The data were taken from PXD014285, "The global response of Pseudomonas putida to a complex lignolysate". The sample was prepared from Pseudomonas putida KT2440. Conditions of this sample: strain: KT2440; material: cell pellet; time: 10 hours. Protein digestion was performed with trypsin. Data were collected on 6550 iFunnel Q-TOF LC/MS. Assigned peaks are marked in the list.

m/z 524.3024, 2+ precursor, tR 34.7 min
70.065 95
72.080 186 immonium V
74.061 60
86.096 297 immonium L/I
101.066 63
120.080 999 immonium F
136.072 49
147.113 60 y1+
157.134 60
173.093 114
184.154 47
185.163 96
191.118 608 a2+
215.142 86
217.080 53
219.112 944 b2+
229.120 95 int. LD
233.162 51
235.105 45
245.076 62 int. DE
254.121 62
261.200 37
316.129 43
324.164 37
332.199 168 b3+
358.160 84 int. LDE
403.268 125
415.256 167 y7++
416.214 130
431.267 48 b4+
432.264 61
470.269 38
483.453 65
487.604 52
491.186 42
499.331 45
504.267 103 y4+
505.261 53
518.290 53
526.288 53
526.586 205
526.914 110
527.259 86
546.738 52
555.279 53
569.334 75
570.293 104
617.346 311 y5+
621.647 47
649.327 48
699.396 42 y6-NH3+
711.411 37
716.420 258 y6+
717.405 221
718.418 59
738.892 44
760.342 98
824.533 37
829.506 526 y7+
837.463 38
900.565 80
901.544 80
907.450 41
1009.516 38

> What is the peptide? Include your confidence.
FALVLDELK
Posterior probability: 99%

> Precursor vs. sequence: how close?
Computed m/z 524.3079, giving -10.4 ppm error.

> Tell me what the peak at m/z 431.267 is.
Assignment for m/z 431.267: b4+, i.e. the first 4 residues (FALV), charge 1+.

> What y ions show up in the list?
y1, y4, y5, y6 and y7.